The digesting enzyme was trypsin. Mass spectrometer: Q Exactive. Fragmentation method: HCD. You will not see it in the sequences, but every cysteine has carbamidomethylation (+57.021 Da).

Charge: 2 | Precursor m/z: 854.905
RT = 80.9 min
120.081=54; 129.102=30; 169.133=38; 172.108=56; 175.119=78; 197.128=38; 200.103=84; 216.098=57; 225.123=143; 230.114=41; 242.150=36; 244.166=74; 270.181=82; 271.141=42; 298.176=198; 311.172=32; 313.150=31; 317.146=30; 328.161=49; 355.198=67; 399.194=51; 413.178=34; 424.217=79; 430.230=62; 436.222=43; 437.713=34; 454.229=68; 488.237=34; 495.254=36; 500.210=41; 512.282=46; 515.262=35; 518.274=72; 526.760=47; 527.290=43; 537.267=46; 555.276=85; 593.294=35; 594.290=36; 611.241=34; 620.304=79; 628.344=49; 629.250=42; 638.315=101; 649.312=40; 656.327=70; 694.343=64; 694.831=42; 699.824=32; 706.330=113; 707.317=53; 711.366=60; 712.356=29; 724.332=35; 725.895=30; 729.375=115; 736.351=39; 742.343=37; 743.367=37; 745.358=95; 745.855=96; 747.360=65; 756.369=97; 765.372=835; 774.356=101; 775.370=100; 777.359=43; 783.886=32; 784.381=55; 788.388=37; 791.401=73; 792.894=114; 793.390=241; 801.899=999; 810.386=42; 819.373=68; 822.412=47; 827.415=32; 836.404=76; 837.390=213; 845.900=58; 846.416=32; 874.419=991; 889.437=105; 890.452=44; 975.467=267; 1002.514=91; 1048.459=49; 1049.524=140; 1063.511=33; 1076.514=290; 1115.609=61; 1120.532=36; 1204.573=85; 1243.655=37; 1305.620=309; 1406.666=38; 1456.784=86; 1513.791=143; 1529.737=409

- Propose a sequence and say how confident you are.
  [+42.0106]-M[+15.9949]LTTQTTPAGMSAANR (confidence 0.99)

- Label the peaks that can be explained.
  175.119 y_1+, 230.114 int(SAA), 437.713 y_9++, 488.237 y_10++, 649.312 y_6+, 694.831 y_14-H2O++, 706.330 y_7+, 777.359 y_8+, 845.900 parent-H2O++, 874.419 y_9+, 975.467 y_10+, 1076.514 y_11+, 1204.573 y_12+, 1305.620 y_13+, 1406.666 y_14+